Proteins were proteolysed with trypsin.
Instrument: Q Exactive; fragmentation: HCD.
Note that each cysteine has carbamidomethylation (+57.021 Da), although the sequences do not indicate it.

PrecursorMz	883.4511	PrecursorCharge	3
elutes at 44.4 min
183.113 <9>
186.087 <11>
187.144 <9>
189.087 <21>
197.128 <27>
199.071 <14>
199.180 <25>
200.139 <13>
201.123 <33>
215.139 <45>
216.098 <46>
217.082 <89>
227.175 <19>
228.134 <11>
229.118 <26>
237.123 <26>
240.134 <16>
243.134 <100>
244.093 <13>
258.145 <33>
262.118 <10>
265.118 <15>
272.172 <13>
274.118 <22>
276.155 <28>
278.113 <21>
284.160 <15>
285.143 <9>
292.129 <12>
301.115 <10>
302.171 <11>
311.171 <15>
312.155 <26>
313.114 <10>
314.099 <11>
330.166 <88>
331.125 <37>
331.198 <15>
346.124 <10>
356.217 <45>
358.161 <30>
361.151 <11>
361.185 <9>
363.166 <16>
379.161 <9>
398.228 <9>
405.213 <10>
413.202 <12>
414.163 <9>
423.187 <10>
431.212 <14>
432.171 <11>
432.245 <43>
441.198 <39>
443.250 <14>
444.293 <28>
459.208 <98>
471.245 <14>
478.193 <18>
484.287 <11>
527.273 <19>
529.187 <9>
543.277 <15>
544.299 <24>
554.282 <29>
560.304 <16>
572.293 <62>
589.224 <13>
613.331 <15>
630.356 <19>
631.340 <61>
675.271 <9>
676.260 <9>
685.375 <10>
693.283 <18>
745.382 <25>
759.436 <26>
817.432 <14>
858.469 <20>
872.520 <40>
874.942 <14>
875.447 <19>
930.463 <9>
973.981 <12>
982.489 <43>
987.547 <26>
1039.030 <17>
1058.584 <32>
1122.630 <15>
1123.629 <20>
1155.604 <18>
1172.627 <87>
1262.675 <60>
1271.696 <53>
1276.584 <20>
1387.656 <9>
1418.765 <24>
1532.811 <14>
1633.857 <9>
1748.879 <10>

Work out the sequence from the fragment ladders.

With m/z 883.4511 and charge 3+, the precursor has a neutral mass of 2647.331 Da.

In the y series, reading runs from the C-terminus and begins at water plus a proton (19.018):
y2 276.155: +257.137 = possibly E + K, or R + T (order not shown)
y? 432.245: +156.090 = possibly R, or G + V (order not shown)
y? 560.304: +128.059 = Q
y? 631.340: +71.036 = A
y? 759.436: +128.096 = K
y? 872.520: +113.084 = L/I
y? 987.547: +115.027 = D
y? 1058.584: +71.037 = A
y? 1172.627: +114.043 = N
y? 1271.696: +99.069 = V
y? 1418.765: +147.069 = F
y? 1532.811: +114.046 = N
y? 1633.857: +101.046 = T
y? 1748.879: +115.022 = D
Delta (MH+ - last y): 899.46 = a gap that this step does not resolve

With a proton (1.007) as the starting point, the b ladder from the N-terminus reads:
b2 217.082: +216.075 = possibly D + T, or E + S (order not shown)
b3 330.166: +113.084 = L/I
b4 459.208: +129.042 = E
b5 572.293: +113.085 = L/I
b6 685.375: +113.082 = L/I

Across the two ladders, b 685.375 to the complement of y 1748.879: 215.09 = possibly N + T, or Q + S (order not shown)

The steps fix <gap 216.075>LELL<gap 215.09>DTNFVNADLKAQ<gap 156.090><gap 257.137>, where a mass stands for residues that they leave open. L stands for leucine or isoleucine, which have the same mass.

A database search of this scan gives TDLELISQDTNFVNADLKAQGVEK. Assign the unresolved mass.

The gap of 216.075 is TD, calculated 216.075.
The gap of 215.09 is SQ, calculated 215.091.
The gap of 156.090 is GV, calculated 156.090.
The gap of 257.137 is EK, calculated 257.138.
The peptide's calculated mass is 2647.334 Da.

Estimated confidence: 0.99
Peak annotations:
183.113	IS-18 internal
186.087	NA internal
189.087	a2
199.071	b2-18
199.180	LI-28 internal
200.139	KA internal
201.123	IS internal
215.139	LE-28 internal
216.098	SQ internal
217.082	b2
227.175	LI internal
229.118	DL internal
243.134	LE internal
244.093	QD internal
258.145	y2-18
262.118	NF internal
276.155	y2
301.115	NAD internal
302.171	a3
312.155	b3-18
313.114	SQD-18 internal
330.166	b3
331.125	SQD internal
356.217	LEL internal
358.161	DLE internal
361.185	NFV internal
363.166	TNF internal
431.212	a4
432.171	SQDT internal
432.245	y4
441.198	b4-18
443.250	ELIS internal
459.208	b4
471.245	DLEL internal
478.193	DTNF internal
543.277	y5-17
544.299	a5
554.282	b5-18
560.304	y5
572.293	b5
613.331	y6-18
631.340	y6
685.375	b6
759.436	y7
817.432	y15^2
872.520	y8
874.942	y16^2
875.447	y16^2+i
930.463	y17-17^2
973.981	y18-17^2
982.489	y18^2
987.547	y9
1039.030	y19^2
1058.584	y10
1155.604	y11-17
1172.627	y11
1271.696	y12
1418.765	y13
1532.811	y14
1633.857	y15
1748.879	y16